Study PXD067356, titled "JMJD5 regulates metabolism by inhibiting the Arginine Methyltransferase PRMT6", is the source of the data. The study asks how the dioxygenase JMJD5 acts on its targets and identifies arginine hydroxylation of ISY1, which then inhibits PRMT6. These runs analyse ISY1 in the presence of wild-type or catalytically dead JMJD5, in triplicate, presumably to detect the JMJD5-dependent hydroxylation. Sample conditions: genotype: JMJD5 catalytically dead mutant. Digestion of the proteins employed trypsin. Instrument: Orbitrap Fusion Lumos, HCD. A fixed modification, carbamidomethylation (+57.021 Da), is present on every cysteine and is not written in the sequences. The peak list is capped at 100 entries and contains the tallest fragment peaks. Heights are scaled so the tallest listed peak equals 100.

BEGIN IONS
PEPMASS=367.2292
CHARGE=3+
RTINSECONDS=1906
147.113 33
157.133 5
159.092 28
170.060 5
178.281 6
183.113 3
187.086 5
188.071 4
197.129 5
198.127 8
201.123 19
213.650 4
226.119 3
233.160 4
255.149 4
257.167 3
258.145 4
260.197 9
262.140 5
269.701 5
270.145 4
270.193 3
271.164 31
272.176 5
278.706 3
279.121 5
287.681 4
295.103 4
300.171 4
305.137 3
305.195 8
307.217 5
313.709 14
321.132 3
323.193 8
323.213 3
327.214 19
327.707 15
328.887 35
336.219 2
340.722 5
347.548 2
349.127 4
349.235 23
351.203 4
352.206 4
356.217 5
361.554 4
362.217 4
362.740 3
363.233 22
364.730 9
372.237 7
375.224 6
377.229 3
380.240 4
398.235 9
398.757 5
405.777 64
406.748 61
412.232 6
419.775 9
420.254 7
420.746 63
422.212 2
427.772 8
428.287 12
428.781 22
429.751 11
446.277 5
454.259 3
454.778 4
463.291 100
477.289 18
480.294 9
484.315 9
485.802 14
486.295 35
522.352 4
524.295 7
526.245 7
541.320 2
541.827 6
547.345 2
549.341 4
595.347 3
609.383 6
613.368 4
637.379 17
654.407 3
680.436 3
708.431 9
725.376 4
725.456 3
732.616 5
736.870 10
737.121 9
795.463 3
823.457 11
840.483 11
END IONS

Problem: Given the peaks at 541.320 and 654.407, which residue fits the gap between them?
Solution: The match is leucine or isoleucine (L/I): gap 113.087, residue mass 113.084.

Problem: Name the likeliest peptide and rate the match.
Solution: DLRRIWLK, 90%

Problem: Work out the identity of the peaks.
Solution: y1 = 147.113 | y2 = 260.197 | y3 = 446.277 | y7³⁺ = 328.887 | b4 = 541.320 | b4²⁺ = 271.164 | b5 = 654.407 | b5²⁺ = 327.707 | b6 = 840.483 | b6²⁺ = 420.746 | b7²⁺ = 477.289 | y6-NH3²⁺ = 427.772 | y7-NH3²⁺ = 484.315 | b4-NH3 = 524.295 | b5-NH3 = 637.379 | b6-NH3 = 823.457 | b6-NH3²⁺ = 412.232 | a2 = 201.123 | p-NH3³⁺ = 361.554 | W immonium = 159.092